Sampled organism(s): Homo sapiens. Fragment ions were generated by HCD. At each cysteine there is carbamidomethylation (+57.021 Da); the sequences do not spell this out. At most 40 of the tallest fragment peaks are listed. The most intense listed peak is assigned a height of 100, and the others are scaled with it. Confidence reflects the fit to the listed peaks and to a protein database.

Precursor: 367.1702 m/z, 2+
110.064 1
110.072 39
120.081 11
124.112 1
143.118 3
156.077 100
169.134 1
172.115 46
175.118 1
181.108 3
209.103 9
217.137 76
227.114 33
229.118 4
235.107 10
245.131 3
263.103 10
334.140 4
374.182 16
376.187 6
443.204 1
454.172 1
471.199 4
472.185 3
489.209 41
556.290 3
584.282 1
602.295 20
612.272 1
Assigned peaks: {"156.077": "y1", "227.114": "y2", "374.182": "y3", "489.209": "y4", "602.295": "y5", "245.131": "b2", "209.103": "y2-18", "471.199": "y4-18", "584.282": "y5-18", "217.137": "a2", "229.118": "int ID", "235.107": "int DF-28", "263.103": "int DF", "334.140": "int DFA", "376.187": "int IDF", "110.072": "H immonium", "120.081": "F immonium"}
Top hit: MIDFAH 0.99
PTMs: none
Calculated mass: 732.3265 Da
Matched intensity: 85%
Neutral mass: 732.326 Da
Stretches of unproven order: none